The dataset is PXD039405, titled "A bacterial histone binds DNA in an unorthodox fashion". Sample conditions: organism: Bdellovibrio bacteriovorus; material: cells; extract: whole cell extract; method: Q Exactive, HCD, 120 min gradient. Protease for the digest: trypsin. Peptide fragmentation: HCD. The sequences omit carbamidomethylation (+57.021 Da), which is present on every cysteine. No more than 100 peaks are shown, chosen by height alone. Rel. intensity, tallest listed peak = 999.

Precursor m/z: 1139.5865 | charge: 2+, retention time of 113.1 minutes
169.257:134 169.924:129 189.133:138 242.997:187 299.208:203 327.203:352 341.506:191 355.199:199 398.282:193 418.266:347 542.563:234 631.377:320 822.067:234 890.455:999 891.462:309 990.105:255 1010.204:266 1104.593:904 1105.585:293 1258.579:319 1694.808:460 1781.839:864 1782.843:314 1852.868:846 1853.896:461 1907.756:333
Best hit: LGVGVASDCTTLTISGDNVTAVK (strong)
Modifications: only the fixed ones; Molecular formula: C95H164N26O36S; Theoretical neutral mass: 2277.1522 Da; Bonds covered: 8 of 22; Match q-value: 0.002; Protein: Electron transfer flavoprotein subunit alpha (etfA, Q6MRQ3); Position in protein: 108-130; Taxon: Bdellovibrio bacteriovorus; Measured neutral mass: 2277.158 Da
Peak labels: [(299.208, "y3-H2O"), (327.203, "b4"), (418.266, "y4"), (631.377, "y6"), (890.455, "y9"), (891.462, "y9 isotope"), (1104.593, "y11"), (1694.808, "y16"), (1781.839, "y17"), (1782.843, "y17 isotope"), (1852.868, "y18")]